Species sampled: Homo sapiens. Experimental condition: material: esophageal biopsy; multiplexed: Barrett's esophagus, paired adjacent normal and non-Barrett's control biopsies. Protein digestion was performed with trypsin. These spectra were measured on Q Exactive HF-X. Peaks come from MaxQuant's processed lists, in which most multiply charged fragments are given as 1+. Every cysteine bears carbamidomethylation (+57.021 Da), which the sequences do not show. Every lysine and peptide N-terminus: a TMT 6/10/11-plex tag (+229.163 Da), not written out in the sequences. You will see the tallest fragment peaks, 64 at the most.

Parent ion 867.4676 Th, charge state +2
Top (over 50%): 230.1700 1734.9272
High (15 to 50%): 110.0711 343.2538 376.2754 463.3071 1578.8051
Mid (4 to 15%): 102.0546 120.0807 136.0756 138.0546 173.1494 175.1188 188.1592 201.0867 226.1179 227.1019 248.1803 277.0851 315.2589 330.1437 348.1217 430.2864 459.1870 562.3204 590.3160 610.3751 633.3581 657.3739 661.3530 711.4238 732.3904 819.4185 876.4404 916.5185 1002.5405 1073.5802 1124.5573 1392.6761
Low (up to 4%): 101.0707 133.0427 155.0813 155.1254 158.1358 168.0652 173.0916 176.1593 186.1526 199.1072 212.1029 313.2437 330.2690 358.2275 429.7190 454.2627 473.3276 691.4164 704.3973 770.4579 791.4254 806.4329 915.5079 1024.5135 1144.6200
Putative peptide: GM(+15.99)NLASFFSASK
Match confidence: 90%
Modifications: oxidation on M2
Formula: C72[13C]8H126N16[15N]2O22S
Theoretical neutral mass: 1732.9224 Da
Precursor error: -1.0 ppm
Matched intensity: 35%
Backbone bonds with an ion: 5 of 11
Protein match: ATP-binding cassette sub-family C member 4 (ABCC4, O15439)
Position in protein: 318-329
Species: Homo sapiens
Precursor neutral mass: 1732.921 Da
Order not shown by the fragments: G1-L4, F7-A10
Peak identities:
ion	m/z
whole tag	230.1700
y1	376.2754
y2	463.3071
immonium F	120.0807
b5	732.3904
b4	661.3530
y7	1002.5405
y8	1073.5802
a4	633.3581
b6	819.4185
a6	791.4254
a5	704.3973
y6	915.5079